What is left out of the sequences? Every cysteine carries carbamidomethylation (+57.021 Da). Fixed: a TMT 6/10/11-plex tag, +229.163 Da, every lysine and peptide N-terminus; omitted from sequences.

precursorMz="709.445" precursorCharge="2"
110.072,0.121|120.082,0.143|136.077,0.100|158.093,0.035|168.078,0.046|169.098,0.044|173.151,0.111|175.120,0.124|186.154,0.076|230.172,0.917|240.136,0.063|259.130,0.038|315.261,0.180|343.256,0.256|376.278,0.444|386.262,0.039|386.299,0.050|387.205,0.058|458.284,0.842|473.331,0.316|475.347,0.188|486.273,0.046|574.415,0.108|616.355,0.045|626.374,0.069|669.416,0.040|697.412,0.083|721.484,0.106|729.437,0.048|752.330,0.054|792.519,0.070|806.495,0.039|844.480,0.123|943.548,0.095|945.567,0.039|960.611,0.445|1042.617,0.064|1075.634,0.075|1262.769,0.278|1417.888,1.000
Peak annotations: precursor+ (1417.888), cleaved tag (230.172), b2+ (458.284), y7+ (960.611), y1+ (376.278), b1+ (343.256), y2+ (475.347), a1+ (315.261), Imm-F (120.082), b6+ (844.480), y3+ (574.415), y4+ (721.484), b7+ (943.548), b5+ (697.412), y8+ (1075.634), y5+ (792.519), b4+ (626.374), b8+ (1042.617), PAA internal (240.136), PAAF internal (387.205), PAAFV internal (486.273), PA internal (169.098), a5+ (669.416)
Top hit: LDPAAFVVK (0.99)
Chemical formula: C62[13C]8H114N12[15N]2O16; Calculated monoisotopic mass: 1416.8746 Da; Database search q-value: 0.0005; Source protein: Alpha/beta hydrolase (H16_A1537, Q0KBF2); Measured neutral mass: 1416.875 Da; Residues whose order the peaks leave open: P3-A4

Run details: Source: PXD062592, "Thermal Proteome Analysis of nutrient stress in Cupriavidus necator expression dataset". The sample was prepared from Cupriavidus necator H16. Sample details: strain: H16; material: cells. For digestion, trypsin was used. Instrument = Q Exactive. Peaks come from MaxQuant's processed lists, in which most multiply charged fragments are given as 1+.